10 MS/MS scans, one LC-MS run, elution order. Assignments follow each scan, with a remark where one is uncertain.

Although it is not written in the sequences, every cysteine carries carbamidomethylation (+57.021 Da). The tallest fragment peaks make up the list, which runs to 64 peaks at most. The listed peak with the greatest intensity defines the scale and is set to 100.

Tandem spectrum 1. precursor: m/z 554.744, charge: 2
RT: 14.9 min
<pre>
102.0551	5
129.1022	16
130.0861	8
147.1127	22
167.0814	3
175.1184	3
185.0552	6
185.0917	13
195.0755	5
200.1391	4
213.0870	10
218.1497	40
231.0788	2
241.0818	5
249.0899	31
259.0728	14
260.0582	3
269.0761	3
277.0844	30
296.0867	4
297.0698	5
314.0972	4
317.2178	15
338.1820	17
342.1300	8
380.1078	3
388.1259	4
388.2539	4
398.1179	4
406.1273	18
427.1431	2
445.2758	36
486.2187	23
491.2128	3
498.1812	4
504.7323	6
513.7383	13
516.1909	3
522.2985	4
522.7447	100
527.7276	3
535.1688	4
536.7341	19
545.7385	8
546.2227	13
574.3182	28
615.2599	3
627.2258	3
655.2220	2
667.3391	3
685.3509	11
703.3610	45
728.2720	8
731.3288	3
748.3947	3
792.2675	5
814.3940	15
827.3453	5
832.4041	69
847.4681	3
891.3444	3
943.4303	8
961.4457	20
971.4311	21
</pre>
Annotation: 147.11 y_1, 218.15 y_2, 317.22 y_3, 388.25 y_4, 445.28 y_5, 574.32 y_6, 703.36 y_7, 832.40 y_8, 961.45 y_9, 277.08 b_2, 406.13 b_3, 535.17 b_4, 792.27 b_7, 891.34 b_8, 129.10 y_1-H2O, 130.09 y_1-NH3, 200.14 y_2-H2O, 685.35 y_7-H2O, 814.39 y_8-H2O, 943.43 y_9-H2O, 213.09 b_2-CH4SO, 259.07 b_2-H2O, 342.13 b_3-CH4SO, 728.27 b_7-CH4SO, 827.35 b_8-CH4SO, 249.09 a_2, 522.74 precursor-CH4SO^2+, 545.74 precursor-H2O^2+, 102.06 Imm-E
Proposed peptide: M(ox)EEEEGAVAK
How sure: high
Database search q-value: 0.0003

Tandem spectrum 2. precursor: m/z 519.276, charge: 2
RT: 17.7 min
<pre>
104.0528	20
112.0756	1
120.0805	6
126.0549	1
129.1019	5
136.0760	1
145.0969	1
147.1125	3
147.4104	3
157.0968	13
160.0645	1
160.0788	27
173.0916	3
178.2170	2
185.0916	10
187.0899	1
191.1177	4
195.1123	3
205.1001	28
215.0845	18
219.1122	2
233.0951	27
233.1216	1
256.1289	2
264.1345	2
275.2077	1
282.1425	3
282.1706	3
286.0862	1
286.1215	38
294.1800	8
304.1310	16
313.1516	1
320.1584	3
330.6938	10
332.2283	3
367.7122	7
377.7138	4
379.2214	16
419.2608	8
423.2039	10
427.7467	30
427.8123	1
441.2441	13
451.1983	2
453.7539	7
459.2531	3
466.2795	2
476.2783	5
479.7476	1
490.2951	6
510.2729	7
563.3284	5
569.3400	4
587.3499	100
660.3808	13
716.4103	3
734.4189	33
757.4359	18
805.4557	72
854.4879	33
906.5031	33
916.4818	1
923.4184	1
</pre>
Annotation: 147.11 y_1, 275.21 y_2, 332.23 y_3, 419.26 y_4, 490.30 y_5, 587.35 y_6, 294.18 y_6^2+, 734.42 y_7, 367.71 y_7^2+, 805.46 y_8, 906.50 y_9, 453.75 y_9^2+, 233.10 b_2, 304.13 b_3, 451.20 b_4, 129.10 y_1-H2O, 569.34 y_6-H2O, 716.41 y_7-H2O, 215.08 b_2-H2O, 286.12 b_3-H2O, 205.10 a_2, 423.20 a_4, 510.27 precursor-H2O^2+, 145.10 int TA-CO, 173.09 int TA, 191.12 int AF-CO, 219.11 int AF, 256.13 int PAS, 313.15 int PASG, 320.16 int TAF, 441.24 int PASGK, 104.05 Imm-M, 120.08 Imm-F
Proposed peptide: MTAFPASGKK
How sure: high
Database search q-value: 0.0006
Probable co-eluting peptide: SPPPPPPPPR (2+), giving 185.09 b_2, 282.14 b_3, 466.28 y_4, 563.33 y_5, 660.38 y_6, 757.44 y_7, 854.49 y_8

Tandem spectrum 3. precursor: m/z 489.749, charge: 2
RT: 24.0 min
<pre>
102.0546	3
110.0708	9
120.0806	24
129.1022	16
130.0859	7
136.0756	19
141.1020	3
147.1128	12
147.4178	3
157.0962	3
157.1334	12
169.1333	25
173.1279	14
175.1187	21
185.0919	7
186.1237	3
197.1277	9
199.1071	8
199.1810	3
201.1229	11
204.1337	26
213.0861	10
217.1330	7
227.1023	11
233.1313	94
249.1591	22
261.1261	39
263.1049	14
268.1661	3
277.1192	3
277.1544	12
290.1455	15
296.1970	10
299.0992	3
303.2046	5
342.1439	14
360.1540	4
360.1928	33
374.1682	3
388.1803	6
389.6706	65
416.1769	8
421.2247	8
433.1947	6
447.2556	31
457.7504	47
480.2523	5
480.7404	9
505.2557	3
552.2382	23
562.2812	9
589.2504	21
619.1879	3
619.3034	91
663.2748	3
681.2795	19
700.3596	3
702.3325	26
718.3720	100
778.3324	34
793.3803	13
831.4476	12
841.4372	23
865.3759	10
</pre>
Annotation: 147.11 y_1, 204.13 y_2, 303.20 y_3, 447.26 y_5, 562.28 y_6, 619.30 y_7, 718.37 y_8, 831.45 y_9, 261.13 b_2, 360.19 b_3, 129.10 y_1-H2O, 130.09 y_1-NH3, 186.12 y_2-H2O, 700.36 y_8-H2O, 197.13 b_2-CH4SO, 296.20 b_3-CH4SO, 233.13 a_2, 457.75 precursor-CH4SO^2+, 480.74 precursor-H2O^2+, 157.10 int VG
Proposed peptide: M(ox)LVGDSGVGK
How sure: high
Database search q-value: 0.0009

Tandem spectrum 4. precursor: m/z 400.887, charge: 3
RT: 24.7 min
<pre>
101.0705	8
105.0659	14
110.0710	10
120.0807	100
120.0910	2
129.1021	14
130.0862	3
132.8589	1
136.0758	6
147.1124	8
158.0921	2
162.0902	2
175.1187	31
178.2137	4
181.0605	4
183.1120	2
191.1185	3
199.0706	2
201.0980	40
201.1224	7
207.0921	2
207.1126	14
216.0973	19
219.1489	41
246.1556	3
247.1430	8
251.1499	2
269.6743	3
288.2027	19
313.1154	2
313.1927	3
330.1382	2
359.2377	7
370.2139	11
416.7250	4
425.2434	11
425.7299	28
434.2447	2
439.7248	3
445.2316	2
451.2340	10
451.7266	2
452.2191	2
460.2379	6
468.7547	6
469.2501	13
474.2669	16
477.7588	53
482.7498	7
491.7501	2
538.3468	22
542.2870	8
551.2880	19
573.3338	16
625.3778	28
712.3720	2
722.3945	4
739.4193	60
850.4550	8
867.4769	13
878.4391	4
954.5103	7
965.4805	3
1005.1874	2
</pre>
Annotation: 175.12 y_1, 288.20 y_2, 538.35 y_4, 269.67 y_4^2+, 625.38 y_5, 313.19 y_5^2+, 739.42 y_6, 370.21 y_6^2+, 867.48 y_7, 434.24 y_7^2+, 954.51 y_8, 477.76 y_8^2+, 551.29 y_9^2+, 247.14 b_2, 158.09 y_1-NH3, 722.39 y_6-NH3, 850.46 y_7-NH3, 425.73 y_7-NH3^2+, 468.75 y_8-H2O^2+, 469.25 y_8-NH3^2+, 542.29 y_9-H2O^2+, 219.15 a_2, 216.10 int SQ, 251.15 int HL, 330.14 int SQN, 452.22 int NSHL, 101.07 Imm-Q, 110.07 Imm-H, 120.08 Imm-F
Proposed peptide: VFSQNSHLIR
How sure: high
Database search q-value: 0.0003

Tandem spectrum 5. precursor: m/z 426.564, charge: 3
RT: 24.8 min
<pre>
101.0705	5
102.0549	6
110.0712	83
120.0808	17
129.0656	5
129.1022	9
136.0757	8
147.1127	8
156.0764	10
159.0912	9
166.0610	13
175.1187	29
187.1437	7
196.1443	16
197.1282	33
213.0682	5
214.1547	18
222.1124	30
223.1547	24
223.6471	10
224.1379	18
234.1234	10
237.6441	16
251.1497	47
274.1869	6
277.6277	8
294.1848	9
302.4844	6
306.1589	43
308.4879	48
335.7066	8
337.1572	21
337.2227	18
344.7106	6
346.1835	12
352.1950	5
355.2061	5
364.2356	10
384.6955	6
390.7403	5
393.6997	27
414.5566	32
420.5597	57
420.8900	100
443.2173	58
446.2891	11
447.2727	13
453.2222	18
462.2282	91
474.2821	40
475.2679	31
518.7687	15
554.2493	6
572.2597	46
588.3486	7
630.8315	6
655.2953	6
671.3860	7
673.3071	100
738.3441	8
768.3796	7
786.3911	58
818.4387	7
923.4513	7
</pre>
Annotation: 175.12 y_1, 306.16 y_2, 443.22 y_3, 222.11 y_3^2+, 572.26 y_4, 673.31 y_5, 337.16 y_5^2+, 786.39 y_6, 393.70 y_6^2+, 923.45 y_7, 462.23 y_7^2+, 308.49 y_7^3+, 518.77 y_8^2+, 346.18 y_8^3+, 554.25 y_4-H2O, 277.63 y_4-H2O^2+, 655.30 y_5-H2O, 768.38 y_6-H2O, 384.70 y_6-H2O^2+, 453.22 y_7-H2O^2+, 224.14 b_2-H2O, 337.22 b_3-H2O, 474.28 b_4-H2O, 475.27 b_4-NH3, 237.64 b_4-H2O^2+, 588.35 b_5-NH3, 294.18 b_5-H2O^2+, 344.71 b_6-H2O^2+, 818.44 b_7-NH3, 101.07 a_1, 214.15 a_2, 420.56 precursor-H2O^3+, 420.89 precursor-NH3^3+, 223.15 int IH-CO, 251.15 int IH, 352.20 int HLT, 364.24 int LIH, 102.05 Imm-E, 110.07 Imm-H
Proposed peptide: QLIHLTEHMR
How sure: high
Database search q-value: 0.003

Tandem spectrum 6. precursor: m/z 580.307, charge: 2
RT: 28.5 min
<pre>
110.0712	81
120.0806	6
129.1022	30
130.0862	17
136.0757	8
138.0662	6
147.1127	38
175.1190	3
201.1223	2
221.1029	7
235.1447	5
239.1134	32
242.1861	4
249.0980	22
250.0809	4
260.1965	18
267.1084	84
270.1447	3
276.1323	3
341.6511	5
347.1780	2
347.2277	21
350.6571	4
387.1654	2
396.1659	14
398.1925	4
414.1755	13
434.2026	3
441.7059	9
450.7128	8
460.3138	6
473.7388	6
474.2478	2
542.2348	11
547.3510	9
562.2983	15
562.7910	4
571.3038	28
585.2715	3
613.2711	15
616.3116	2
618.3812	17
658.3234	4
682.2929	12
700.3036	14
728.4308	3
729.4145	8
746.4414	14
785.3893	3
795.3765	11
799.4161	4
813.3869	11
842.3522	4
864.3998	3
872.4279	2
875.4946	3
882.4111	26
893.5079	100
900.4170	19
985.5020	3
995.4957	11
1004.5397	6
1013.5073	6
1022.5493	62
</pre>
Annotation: 147.11 y_1, 260.20 y_2, 347.23 y_3, 460.31 y_4, 618.38 y_6, 746.44 y_7, 893.51 y_8, 1022.55 y_9, 267.11 b_2, 414.18 b_3, 542.23 b_4, 613.27 b_5, 700.30 b_6, 350.66 b_6^2+, 813.39 b_7, 900.42 b_8, 450.71 b_8^2+, 1013.51 b_9, 129.10 y_1-H2O, 130.09 y_1-NH3, 242.19 y_2-H2O, 728.43 y_7-H2O, 729.41 y_7-NH3, 875.49 y_8-H2O, 1004.54 y_9-H2O, 249.10 b_2-H2O, 396.17 b_3-H2O, 682.29 b_6-H2O, 341.65 b_6-H2O^2+, 795.38 b_7-H2O, 398.19 b_7-H2O^2+, 882.41 b_8-H2O, 441.71 b_8-H2O^2+, 995.50 b_9-H2O, 239.11 a_2, 585.27 a_5, 785.39 a_7, 872.43 a_8, 985.50 a_9, 571.30 precursor-H2O^2+, 201.12 int SL, 276.13 int FQ, 434.20 int FQAS, 110.07 Imm-H, 120.08 Imm-F
Proposed peptide: HEFQASLSLK
How sure: high
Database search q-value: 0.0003

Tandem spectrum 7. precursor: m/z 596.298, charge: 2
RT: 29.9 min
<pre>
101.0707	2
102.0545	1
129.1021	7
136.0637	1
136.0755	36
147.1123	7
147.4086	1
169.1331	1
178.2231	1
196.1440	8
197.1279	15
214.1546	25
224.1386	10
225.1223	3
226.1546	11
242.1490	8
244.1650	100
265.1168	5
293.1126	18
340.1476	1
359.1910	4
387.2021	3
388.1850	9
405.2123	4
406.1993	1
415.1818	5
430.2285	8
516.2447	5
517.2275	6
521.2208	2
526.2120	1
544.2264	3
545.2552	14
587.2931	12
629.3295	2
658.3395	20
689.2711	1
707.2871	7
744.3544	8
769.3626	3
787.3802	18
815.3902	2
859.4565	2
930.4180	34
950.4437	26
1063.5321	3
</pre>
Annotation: 147.11 y_1, 244.17 y_2, 359.19 y_3, 430.23 y_4, 545.26 y_5, 658.34 y_6, 787.38 y_7, 950.44 y_8, 1063.53 y_9, 242.15 b_2, 405.21 b_3, 129.10 y_1-H2O, 226.15 y_2-H2O, 224.14 b_2-H2O, 225.12 b_2-NH3, 387.20 b_3-H2O, 388.19 b_3-NH3, 516.24 b_4-H2O, 517.23 b_4-NH3, 629.33 b_5-H2O, 744.35 b_6-H2O, 815.39 b_7-H2O, 930.42 b_8-H2O, 101.07 a_1, 214.15 a_2, 587.29 precursor-H2O^2+, 265.12 int YE-CO, 293.11 int YE, 406.20 int LYE, 415.18 int LDAD, 521.22 int YELD, 102.05 Imm-E, 136.08 Imm-Y
Proposed peptide: QLYELDADPK
How sure: high
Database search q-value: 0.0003

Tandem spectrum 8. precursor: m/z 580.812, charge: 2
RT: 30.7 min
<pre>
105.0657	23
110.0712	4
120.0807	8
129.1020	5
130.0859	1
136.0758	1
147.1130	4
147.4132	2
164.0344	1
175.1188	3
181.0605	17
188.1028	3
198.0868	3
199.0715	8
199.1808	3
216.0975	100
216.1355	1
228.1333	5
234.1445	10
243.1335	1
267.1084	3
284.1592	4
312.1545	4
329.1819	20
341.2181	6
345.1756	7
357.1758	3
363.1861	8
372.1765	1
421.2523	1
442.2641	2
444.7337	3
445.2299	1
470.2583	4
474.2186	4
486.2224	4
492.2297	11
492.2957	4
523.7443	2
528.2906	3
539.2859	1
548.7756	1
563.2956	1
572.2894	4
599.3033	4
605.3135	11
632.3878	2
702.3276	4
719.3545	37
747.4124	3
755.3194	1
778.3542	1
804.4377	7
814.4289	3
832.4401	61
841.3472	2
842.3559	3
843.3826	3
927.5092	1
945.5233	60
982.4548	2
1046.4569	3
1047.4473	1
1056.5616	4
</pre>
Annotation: 147.11 y_1, 234.14 y_2, 363.19 y_3, 492.23 y_4, 605.31 y_5, 719.35 y_6, 832.44 y_7, 945.52 y_8, 216.10 b_2, 329.18 b_3, 442.26 b_4, 129.10 y_1-H2O, 130.09 y_1-NH3, 216.14 y_2-H2O, 345.18 y_3-H2O, 474.22 y_4-H2O, 702.33 y_6-NH3, 814.43 y_7-H2O, 1056.56 y_9-NH3, 528.29 y_9-H2O^2+, 198.09 b_2-H2O, 199.07 b_2-NH3, 312.15 b_3-NH3, 539.29 b_5-NH3, 188.10 a_2, 228.13 int LN, 243.13 int LE, 341.22 int ILN, 357.18 int NLE, 372.18 int LEE, 470.26 int LNLE, 486.22 int NLEE
Proposed peptide: SQILNLEESK
How sure: high
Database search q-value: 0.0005

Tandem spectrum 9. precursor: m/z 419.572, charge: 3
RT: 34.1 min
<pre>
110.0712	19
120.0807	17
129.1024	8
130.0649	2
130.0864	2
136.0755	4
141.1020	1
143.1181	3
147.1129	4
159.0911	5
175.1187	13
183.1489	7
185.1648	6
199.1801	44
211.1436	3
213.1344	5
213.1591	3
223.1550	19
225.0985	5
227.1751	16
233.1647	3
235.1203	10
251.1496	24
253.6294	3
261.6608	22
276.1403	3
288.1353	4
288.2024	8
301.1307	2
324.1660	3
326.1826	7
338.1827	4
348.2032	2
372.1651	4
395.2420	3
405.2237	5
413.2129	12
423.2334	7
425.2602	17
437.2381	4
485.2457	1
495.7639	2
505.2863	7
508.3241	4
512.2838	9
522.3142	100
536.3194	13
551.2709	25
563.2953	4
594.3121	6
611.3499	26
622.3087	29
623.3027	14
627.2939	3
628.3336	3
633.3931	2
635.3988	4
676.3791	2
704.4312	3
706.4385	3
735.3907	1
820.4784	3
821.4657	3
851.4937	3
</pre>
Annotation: 175.12 y_1, 288.20 y_2, 425.26 y_3, 213.13 y_3^2+, 522.31 y_4, 261.66 y_4^2+, 635.40 y_5, 706.44 y_6, 820.48 y_7, 251.15 b_2, 551.27 b_4, 276.14 b_4^2+, 622.31 b_5, 735.39 b_6, 505.29 y_4-NH3, 223.16 a_2, 594.31 a_5, 183.15 int LP-CO, 211.14 int LP, 235.12 int PH, 301.13 int WN, 348.20 int LPH, 372.17 int WNA, 485.25 int IWNA, 110.07 Imm-H, 159.09 Imm-W, 623.30 b_5 M+1
Proposed peptide: HIWNALPHLR
How sure: high
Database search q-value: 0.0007

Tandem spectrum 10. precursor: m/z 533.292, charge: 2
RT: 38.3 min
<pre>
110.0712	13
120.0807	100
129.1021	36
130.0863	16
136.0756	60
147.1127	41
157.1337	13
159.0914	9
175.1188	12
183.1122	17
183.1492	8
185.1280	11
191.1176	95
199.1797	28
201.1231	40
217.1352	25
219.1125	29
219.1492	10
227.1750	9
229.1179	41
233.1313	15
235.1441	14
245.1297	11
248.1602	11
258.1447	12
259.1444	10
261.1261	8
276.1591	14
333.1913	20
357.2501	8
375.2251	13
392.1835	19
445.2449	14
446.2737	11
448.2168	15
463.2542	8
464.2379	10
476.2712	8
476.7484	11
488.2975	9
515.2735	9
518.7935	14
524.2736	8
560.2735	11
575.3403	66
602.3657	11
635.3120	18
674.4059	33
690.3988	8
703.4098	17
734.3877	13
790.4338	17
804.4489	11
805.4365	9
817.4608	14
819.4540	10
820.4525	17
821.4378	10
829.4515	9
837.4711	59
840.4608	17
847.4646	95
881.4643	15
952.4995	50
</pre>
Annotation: none
Proposed peptide: unidentified

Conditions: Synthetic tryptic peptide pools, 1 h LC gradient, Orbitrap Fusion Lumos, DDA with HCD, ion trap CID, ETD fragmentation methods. Tandem mass spectra were obtained by HCD. The sample consists of synthetic peptides.